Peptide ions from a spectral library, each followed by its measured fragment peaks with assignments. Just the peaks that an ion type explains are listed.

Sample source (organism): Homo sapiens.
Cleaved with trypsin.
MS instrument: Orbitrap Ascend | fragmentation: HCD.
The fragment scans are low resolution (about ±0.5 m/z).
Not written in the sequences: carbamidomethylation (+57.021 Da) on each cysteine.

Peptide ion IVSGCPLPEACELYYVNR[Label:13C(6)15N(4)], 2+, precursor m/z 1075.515
peak 398.15 10 y3, peak 517.27 11 b5, peak 561.25 7 y4, peak 614.30 8 b6, peak 712.32 17 y11(2+), peak 724.35 15 y5, peak 727.45 7 b7, peak 817.44 17 y13(2+), peak 837.46 11 y6, peak 897.56 10 y14(2+)
peak 966.47 8 y7, peak 1126.51 26 y8, peak 1197.61 24 y9, peak 1423.68 100 y11, peak 1424.52 12 y11 iso1, peak 1536.72 14 y12, peak 1633.81 85 y13, peak 1793.69 7 y14
ID confidence: high, 99%

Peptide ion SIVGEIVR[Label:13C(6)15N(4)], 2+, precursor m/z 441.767
peak 167.06 4 y1-H2O, peak 173.07 79 a2, peak 185.14 12 y1, peak 201.03 23 b2, peak 266.13 5 y2-H2O, peak 284.18 4 y2, peak 300.12 3 b3, peak 339.18 3 b4-H2O, peak 397.26 10 y3, peak 526.26 7 y4
peak 565.34 4 y5-H2O, peak 583.36 61 y5, peak 584.25 3 y5 iso1, peak 664.40 4 y6-H2O, peak 682.46 100 y6, peak 683.42 4 y6 iso1
ID confidence: high, 99%

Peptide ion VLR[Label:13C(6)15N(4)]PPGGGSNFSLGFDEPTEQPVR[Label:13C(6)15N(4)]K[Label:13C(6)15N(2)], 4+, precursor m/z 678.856
peak 155.16 18 y1, peak 185.17 36 a2, peak 517.41 61 y4, peak 546.78 40 b11(2+), peak 581.58 29 b12-H2O(2+), peak 590.33 23 b12(2+) or y15(3+), peak 608.93 24 y10(2+), peak 645.42 31 y5, peak 646.95 18 b13(2+), peak 682.36 26 y11(2+)
peak 710.76 55 y12(2+), peak 744.51 20 b8, peak 767.40 52 y13(2+), peak 810.84 59 y14(2+), peak 831.50 22 b9, peak 875.66 23 y7 or y15-H2O(2+), peak 917.58 20 a10, peak 945.53 55 b10, peak 972.64 100 y8, peak 1101.64 17 y9
peak 1216.75 27 y10
ID confidence: high, 99%

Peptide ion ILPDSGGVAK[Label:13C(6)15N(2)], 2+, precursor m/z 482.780
peak 137.09 29 y1-H2O, peak 155.09 19 y1, peak 199.18 50 a2, peak 226.15 13 y2, peak 227.09 14 b2, peak 369.71 80 y8(2+), peak 382.25 8 y4, peak 426.23 14 y9(2+), peak 473.78 10 precursor-H2O(2+), peak 526.28 43 y6
peak 641.38 49 y7, peak 738.43 100 y8
ID confidence: high, 99%

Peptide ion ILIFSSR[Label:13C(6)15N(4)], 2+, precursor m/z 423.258
peak 120.06 7 Imm-F, peak 167.14 4 y1-H2O, peak 185.13 8 y1, peak 199.14 40 a2, peak 227.15 18 b2, peak 254.15 5 y2-H2O, peak 272.14 2 y2, peak 341.17 7 y3-H2O, peak 359.19 12 y3, peak 488.22 10 y4-H2O
peak 506.26 47 y4, peak 601.37 9 y5-H2O, peak 619.37 100 y5, peak 732.46 30 y6, peak 733.28 2 y6 iso1
ID confidence: high, 99%